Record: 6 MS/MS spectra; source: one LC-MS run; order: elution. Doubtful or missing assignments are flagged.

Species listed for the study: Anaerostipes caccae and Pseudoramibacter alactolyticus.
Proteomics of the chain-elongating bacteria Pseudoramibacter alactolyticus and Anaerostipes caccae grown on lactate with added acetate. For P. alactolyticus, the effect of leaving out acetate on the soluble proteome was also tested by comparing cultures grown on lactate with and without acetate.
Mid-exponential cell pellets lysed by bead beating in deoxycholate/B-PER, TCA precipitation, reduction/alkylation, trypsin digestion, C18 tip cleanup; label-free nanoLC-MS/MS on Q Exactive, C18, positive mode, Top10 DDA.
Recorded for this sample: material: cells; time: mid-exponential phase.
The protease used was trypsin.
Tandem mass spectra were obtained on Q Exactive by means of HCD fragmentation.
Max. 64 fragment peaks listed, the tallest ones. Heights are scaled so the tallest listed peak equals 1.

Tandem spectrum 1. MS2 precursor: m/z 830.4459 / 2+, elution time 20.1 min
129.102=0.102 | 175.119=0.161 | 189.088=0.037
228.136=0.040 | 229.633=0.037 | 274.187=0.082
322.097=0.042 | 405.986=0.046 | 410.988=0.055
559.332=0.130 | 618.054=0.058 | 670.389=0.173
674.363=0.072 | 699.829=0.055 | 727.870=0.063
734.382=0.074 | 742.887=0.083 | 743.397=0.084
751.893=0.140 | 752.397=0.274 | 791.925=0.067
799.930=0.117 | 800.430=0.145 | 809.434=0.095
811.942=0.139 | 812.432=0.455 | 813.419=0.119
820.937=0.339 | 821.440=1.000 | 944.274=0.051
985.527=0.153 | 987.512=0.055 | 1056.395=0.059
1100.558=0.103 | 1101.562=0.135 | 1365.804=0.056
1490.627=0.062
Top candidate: RVVVTDISDDRVER as its M+1 isotope (80%)
Precursor neutral mass: 1658.877 Da (M+1 peak)
Peak assignments:
129.102=0.102 <n/a> | 175.119=0.161 <y1> | 189.088=0.037 <n/a>
228.136=0.040 <n/a> | 229.633=0.037 <n/a> | 274.187=0.082 <n/a>
322.097=0.042 <n/a> | 405.986=0.046 <n/a> | 410.988=0.055 <n/a>
559.332=0.130 <y4> | 618.054=0.058 <n/a> | 670.389=0.173 <b6>
674.363=0.072 <y5> | 699.829=0.055 <n/a> | 727.870=0.063 <n/a>
734.382=0.074 <b13-NH3^2+> | 742.887=0.083 <b13^2+> | 743.397=0.084 <n/a>
751.893=0.140 <y13^2+> | 752.397=0.274 <y13^2+ M+1> | 791.925=0.067 <n/a>
799.930=0.117 <n/a> | 800.430=0.145 <n/a> | 809.434=0.095 <n/a>
811.942=0.139 <n/a> | 812.432=0.455 <n/a> | 813.419=0.119 <n/a>
820.937=0.339 <prec-H2O^2+> | 821.440=1.000 <prec-NH3^2+> | 944.274=0.051 <n/a>
985.527=0.153 <b9> | 987.512=0.055 <n/a> | 1056.395=0.059 <n/a>
1100.558=0.103 <b10> | 1101.562=0.135 <b10 M+1> | 1365.804=0.056 <n/a>
1490.627=0.062 <n/a>

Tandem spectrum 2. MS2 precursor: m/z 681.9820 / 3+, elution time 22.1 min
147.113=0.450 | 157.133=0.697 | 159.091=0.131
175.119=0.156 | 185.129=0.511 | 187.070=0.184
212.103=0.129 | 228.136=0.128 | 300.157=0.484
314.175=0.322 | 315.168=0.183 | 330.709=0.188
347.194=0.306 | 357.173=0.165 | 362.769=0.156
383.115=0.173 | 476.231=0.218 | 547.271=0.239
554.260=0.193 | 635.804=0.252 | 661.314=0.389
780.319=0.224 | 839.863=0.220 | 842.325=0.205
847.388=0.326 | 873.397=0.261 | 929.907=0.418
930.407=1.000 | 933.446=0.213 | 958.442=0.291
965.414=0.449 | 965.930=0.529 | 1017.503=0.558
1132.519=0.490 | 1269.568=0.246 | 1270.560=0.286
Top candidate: LADAC(+57.02)DKHN(+0.98)GLWNAEAEK as its M+1 isotope (90%)
Monoisotopic mass: 2041.9164 Da | Precursor neutral mass: 2042.924 Da (M+1 peak)
Peak assignments:
147.113=0.450 <y1> | 157.133=0.697 <a2> | 159.091=0.131 <immonium W>
175.119=0.156 <n/a> | 185.129=0.511 <b2> | 187.070=0.184 <internal AD>
212.103=0.129 <n/a> | 228.136=0.128 <n/a> | 300.157=0.484 <b3>
314.175=0.322 <n/a> | 315.168=0.183 <n/a> | 330.709=0.188 <n/a>
347.194=0.306 <y3> | 357.173=0.165 <n/a> | 362.769=0.156 <n/a>
383.115=0.173 <n/a> | 476.231=0.218 <y4> | 547.271=0.239 <y5>
554.260=0.193 <n/a> | 635.804=0.252 <n/a> | 661.314=0.389 <y6>
780.319=0.224 <n/a> | 839.863=0.220 <b15-H2O^2+> | 842.325=0.205 <n/a>
847.388=0.326 <y7> | 873.397=0.261 <n/a> | 929.907=0.418 <y16^2+>
930.407=1.000 <y16^2+ M+1> | 933.446=0.213 <n/a> | 958.442=0.291 <n/a>
965.414=0.449 <y17^2+> | 965.930=0.529 <n/a> | 1017.503=0.558 <y9>
1132.519=0.490 <y10> | 1269.568=0.246 <y11> | 1270.560=0.286 <n/a>

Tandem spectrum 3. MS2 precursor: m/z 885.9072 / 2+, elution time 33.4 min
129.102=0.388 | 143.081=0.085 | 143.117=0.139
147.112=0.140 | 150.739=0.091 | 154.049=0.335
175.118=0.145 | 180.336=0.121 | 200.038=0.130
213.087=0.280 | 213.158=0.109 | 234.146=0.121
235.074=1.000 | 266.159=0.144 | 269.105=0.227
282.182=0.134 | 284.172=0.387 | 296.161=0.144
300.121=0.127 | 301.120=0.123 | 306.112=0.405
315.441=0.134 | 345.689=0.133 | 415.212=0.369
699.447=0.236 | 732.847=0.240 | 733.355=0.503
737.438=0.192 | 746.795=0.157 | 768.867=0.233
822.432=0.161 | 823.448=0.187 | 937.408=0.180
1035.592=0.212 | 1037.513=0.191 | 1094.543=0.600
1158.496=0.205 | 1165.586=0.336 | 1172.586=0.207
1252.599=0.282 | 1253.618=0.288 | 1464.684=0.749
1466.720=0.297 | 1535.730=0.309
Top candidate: SM(+15.99)APDSAGSQFFIMHK as its M+1 isotope (99%)
Monoisotopic mass: 1768.7913 Da | Precursor neutral mass: 1769.800 Da (M+1 peak)
Peak assignments:
129.102=0.388 <y1-H2O> | 143.081=0.085 <n/a> | 143.117=0.139 <n/a>
147.112=0.140 <y1> | 150.739=0.091 <n/a> | 154.049=0.335 <n/a>
175.118=0.145 <n/a> | 180.336=0.121 <n/a> | 200.038=0.130 <n/a>
213.087=0.280 <internal PD> | 213.158=0.109 <n/a> | 234.146=0.121 <n/a>
235.074=1.000 <b2> | 266.159=0.144 <y2-H2O> | 269.105=0.227 <internal MH>
282.182=0.134 <n/a> | 284.172=0.387 <y2> | 296.161=0.144 <n/a>
300.121=0.127 <internal PDS> | 301.120=0.123 <n/a> | 306.112=0.405 <b3>
315.441=0.134 <n/a> | 345.689=0.133 <n/a> | 415.212=0.369 <y3>
699.447=0.236 <n/a> | 732.847=0.240 <y13^2+> | 733.355=0.503 <y13^2+ M+1>
737.438=0.192 <n/a> | 746.795=0.157 <n/a> | 768.867=0.233 <n/a>
822.432=0.161 <y6> | 823.448=0.187 <n/a> | 937.408=0.180 <n/a>
1035.592=0.212 <n/a> | 1037.513=0.191 <y8> | 1094.543=0.600 <y9>
1158.496=0.205 <n/a> | 1165.586=0.336 <y10> | 1172.586=0.207 <n/a>
1252.599=0.282 <y11> | 1253.618=0.288 <n/a> | 1464.684=0.749 <y13>
1466.720=0.297 <n/a> | 1535.730=0.309 <y14>

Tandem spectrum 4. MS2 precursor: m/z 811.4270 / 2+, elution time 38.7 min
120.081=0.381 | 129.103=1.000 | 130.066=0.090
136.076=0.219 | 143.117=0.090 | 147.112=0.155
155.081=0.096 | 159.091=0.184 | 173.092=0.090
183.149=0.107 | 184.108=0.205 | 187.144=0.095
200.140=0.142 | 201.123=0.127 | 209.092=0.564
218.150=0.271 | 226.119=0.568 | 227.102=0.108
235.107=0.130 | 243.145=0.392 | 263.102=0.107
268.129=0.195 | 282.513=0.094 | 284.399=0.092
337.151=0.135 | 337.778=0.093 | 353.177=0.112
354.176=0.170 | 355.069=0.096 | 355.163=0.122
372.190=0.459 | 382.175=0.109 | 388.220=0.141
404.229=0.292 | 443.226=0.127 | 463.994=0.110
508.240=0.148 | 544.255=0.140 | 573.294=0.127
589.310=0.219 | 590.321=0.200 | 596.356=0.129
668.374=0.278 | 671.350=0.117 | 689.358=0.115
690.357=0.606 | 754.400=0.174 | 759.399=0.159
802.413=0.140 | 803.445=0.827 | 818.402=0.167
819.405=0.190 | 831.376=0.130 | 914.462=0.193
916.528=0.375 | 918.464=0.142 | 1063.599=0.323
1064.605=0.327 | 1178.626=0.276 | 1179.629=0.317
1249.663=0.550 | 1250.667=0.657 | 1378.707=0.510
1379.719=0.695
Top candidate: NKEADFIITGQWAK as its M+1 isotope (99%)
Monoisotopic mass: 1619.8308 Da | Precursor neutral mass: 1620.839 Da (M+1 peak)
Peak assignments:
120.081=0.381 <immonium F> | 129.103=1.000 <y1-H2O> | 130.066=0.090 <n/a>
136.076=0.219 <n/a> | 143.117=0.090 <n/a> | 147.112=0.155 <y1>
155.081=0.096 <n/a> | 159.091=0.184 <immonium W> | 173.092=0.090 <n/a>
183.149=0.107 <n/a> | 184.108=0.205 <n/a> | 187.144=0.095 <n/a>
200.140=0.142 <y2-H2O> | 201.123=0.127 <y2-NH3> | 209.092=0.564 <n/a>
218.150=0.271 <y2> | 226.119=0.568 <b2-NH3> | 227.102=0.108 <n/a>
235.107=0.130 <internal DF-CO> | 243.145=0.392 <b2> | 263.102=0.107 <internal DF>
268.129=0.195 <n/a> | 282.513=0.094 <n/a> | 284.399=0.092 <n/a>
337.151=0.135 <n/a> | 337.778=0.093 <n/a> | 353.177=0.112 <n/a>
354.176=0.170 <b3-H2O> | 355.069=0.096 <n/a> | 355.163=0.122 <b3-NH3>
372.190=0.459 <b3> | 382.175=0.109 <n/a> | 388.220=0.141 <n/a>
404.229=0.292 <y3> | 443.226=0.127 <b4> | 463.994=0.110 <n/a>
508.240=0.148 <n/a> | 544.255=0.140 <n/a> | 573.294=0.127 <n/a>
589.310=0.219 <y5> | 590.321=0.200 <n/a> | 596.356=0.129 <n/a>
668.374=0.278 <n/a> | 671.350=0.117 <n/a> | 689.358=0.115 <n/a>
690.357=0.606 <y6> | 754.400=0.174 <n/a> | 759.399=0.159 <n/a>
802.413=0.140 <prec-NH3^2+> | 803.445=0.827 <y7> | 818.402=0.167 <b7>
819.405=0.190 <b7 M+1> | 831.376=0.130 <n/a> | 914.462=0.193 <b8-NH3>
916.528=0.375 <y8> | 918.464=0.142 <n/a> | 1063.599=0.323 <y9>
1064.605=0.327 <y9 M+1> | 1178.626=0.276 <y10> | 1179.629=0.317 <y10 M+1>
1249.663=0.550 <y11> | 1250.667=0.657 <y11 M+1> | 1378.707=0.510 <y12>
1379.719=0.695 <y12 M+1>

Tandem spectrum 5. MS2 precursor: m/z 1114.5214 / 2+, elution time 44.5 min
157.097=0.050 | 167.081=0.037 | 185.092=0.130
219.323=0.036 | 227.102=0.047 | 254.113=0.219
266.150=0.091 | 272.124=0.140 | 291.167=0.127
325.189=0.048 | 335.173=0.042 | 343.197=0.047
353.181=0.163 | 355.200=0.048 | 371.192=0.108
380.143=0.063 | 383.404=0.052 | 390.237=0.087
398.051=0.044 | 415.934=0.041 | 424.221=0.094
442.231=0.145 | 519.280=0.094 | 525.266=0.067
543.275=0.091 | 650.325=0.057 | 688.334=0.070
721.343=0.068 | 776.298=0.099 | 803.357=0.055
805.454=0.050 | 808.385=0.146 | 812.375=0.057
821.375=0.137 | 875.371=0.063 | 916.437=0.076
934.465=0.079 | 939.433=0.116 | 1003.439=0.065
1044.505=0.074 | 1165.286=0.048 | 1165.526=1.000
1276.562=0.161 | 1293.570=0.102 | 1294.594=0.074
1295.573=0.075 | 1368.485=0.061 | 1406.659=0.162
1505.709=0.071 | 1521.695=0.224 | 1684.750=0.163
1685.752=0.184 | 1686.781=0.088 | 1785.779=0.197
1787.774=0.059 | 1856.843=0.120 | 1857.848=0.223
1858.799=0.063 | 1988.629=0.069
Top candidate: SPSVATYDLQPEMSAMEVGSK as its M+1 isotope (99%)
Monoisotopic mass: 2226.0184 Da | Precursor neutral mass: 2227.028 Da (M+1 peak)
Peak assignments:
157.097=0.050 <a2> | 167.081=0.037 <b2-H2O> | 185.092=0.130 <b2>
219.323=0.036 <n/a> | 227.102=0.047 <internal PE> | 254.113=0.219 <b3-H2O>
266.150=0.091 <n/a> | 272.124=0.140 <b3> | 291.167=0.127 <y3>
325.189=0.048 <n/a> | 335.173=0.042 <n/a> | 343.197=0.047 <a4>
353.181=0.163 <b4-H2O> | 355.200=0.048 <internal PSVA> | 371.192=0.108 <b4>
380.143=0.063 <internal TYD> | 383.404=0.052 <n/a> | 390.237=0.087 <y4>
398.051=0.044 <n/a> | 415.934=0.041 <n/a> | 424.221=0.094 <b5-H2O>
442.231=0.145 <b5> | 519.280=0.094 <y5> | 525.266=0.067 <b6-H2O>
543.275=0.091 <b6> | 650.325=0.057 <y6> | 688.334=0.070 <b7-H2O>
721.343=0.068 <y7> | 776.298=0.099 <n/a> | 803.357=0.055 <b8-H2O>
805.454=0.050 <n/a> | 808.385=0.146 <y8> | 812.375=0.057 <n/a>
821.375=0.137 <b8> | 875.371=0.063 <n/a> | 916.437=0.076 <b9-H2O>
934.465=0.079 <b9> | 939.433=0.116 <y9> | 1003.439=0.065 <n/a>
1044.505=0.074 <b10-H2O> | 1165.286=0.048 <n/a> | 1165.526=1.000 <y11>
1276.562=0.161 <y12-NH3> | 1293.570=0.102 <y12> | 1294.594=0.074 <n/a>
1295.573=0.075 <n/a> | 1368.485=0.061 <n/a> | 1406.659=0.162 <y13>
1505.709=0.071 <n/a> | 1521.695=0.224 <y14> | 1684.750=0.163 <y15>
1685.752=0.184 <y15 M+1> | 1686.781=0.088 <n/a> | 1785.779=0.197 <y16>
1787.774=0.059 <n/a> | 1856.843=0.120 <y17> | 1857.848=0.223 <y17 M+1>
1858.799=0.063 <n/a> | 1988.629=0.069 <n/a>

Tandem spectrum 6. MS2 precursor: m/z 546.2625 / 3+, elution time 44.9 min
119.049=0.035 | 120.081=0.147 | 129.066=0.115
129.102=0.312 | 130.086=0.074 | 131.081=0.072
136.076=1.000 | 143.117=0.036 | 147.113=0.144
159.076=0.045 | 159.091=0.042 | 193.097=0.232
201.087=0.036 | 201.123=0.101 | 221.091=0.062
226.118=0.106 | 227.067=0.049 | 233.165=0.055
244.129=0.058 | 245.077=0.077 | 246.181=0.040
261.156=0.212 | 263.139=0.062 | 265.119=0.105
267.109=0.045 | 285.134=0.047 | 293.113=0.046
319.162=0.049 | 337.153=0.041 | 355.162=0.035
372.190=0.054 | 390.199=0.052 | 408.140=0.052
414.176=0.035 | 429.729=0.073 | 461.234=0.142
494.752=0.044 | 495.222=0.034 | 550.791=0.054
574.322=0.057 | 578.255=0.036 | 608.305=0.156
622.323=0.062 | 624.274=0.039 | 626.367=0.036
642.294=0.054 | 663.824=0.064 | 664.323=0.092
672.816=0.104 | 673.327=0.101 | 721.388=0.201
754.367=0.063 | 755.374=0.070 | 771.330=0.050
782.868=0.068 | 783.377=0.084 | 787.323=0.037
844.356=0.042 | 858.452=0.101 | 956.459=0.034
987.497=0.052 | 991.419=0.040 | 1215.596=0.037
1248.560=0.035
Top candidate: AGYEDLEHFIAENK as its M+1 isotope (99%)
Monoisotopic mass: 1634.7577 Da | Precursor neutral mass: 1635.766 Da (M+1 peak)
Peak assignments:
119.049=0.035 <n/a> | 120.081=0.147 <immonium F> | 129.066=0.115 <b2>
129.102=0.312 <y1-H2O> | 130.086=0.074 <y1-NH3> | 131.081=0.072 <y2^2+>
136.076=1.000 <immonium Y> | 143.117=0.036 <n/a> | 147.113=0.144 <y1>
159.076=0.045 <n/a> | 159.091=0.042 <n/a> | 193.097=0.232 <internal GY-CO>
201.087=0.036 <internal AE> | 201.123=0.101 <n/a> | 221.091=0.062 <internal GY>
226.118=0.106 <n/a> | 227.067=0.049 <internal ED-H2O> | 233.165=0.055 <n/a>
244.129=0.058 <y2-NH3> | 245.077=0.077 <internal ED> | 246.181=0.040 <n/a>
261.156=0.212 <y2> | 263.139=0.062 <n/a> | 265.119=0.105 <internal YE-CO>
267.109=0.045 <internal EH> | 285.134=0.047 <internal HF> | 293.113=0.046 <internal YE>
319.162=0.049 <n/a> | 337.153=0.041 <n/a> | 355.162=0.035 <n/a>
372.190=0.054 <y3-H2O> | 390.199=0.052 <y3> | 408.140=0.052 <internal YED>
414.176=0.035 <internal EHF> | 429.729=0.073 <y7^2+> | 461.234=0.142 <y4>
494.752=0.044 <n/a> | 495.222=0.034 <internal DLEH> | 550.791=0.054 <y9^2+>
574.322=0.057 <y5> | 578.255=0.036 <n/a> | 608.305=0.156 <y10^2+>
622.323=0.062 <n/a> | 624.274=0.039 <n/a> | 626.367=0.036 <n/a>
642.294=0.054 <n/a> | 663.824=0.064 <y11-H2O^2+> | 664.323=0.092 <y11-H2O^2+ M+1>
672.816=0.104 <n/a> | 673.327=0.101 <n/a> | 721.388=0.201 <y6>
754.367=0.063 <y12^2+> | 755.374=0.070 <n/a> | 771.330=0.050 <n/a>
782.868=0.068 <y13^2+> | 783.377=0.084 <y13^2+ M+1> | 787.323=0.037 <n/a>
844.356=0.042 <n/a> | 858.452=0.101 <y7> | 956.459=0.034 <n/a>
987.497=0.052 <y8> | 991.419=0.040 <n/a> | 1215.596=0.037 <y10>
1248.560=0.035 <n/a>